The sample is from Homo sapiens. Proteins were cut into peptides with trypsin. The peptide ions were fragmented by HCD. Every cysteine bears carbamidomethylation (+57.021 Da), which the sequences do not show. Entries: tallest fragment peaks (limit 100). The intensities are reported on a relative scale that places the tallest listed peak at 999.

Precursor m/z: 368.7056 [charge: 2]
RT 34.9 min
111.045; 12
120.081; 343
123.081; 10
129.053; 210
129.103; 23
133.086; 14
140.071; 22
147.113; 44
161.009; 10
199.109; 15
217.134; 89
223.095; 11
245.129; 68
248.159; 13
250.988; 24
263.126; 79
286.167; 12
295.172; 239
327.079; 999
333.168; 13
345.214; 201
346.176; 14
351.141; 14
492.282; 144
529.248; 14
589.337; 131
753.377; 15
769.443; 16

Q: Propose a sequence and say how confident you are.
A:
- FPFPTK | 0.99

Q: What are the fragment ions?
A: 120.081 [immonium F]; 295.172 [y5^2]; 345.214 [y3]; 492.282 [y4]; 589.337 [y5]; 217.134 [a2]; 245.129 [b2]; 147.113 [y1]; 129.103 [y1-H2O]; 199.109 [internal-PT]; 346.176 [internal-FPT]; 248.159 [y2]; 286.167 [y5-H2O^2]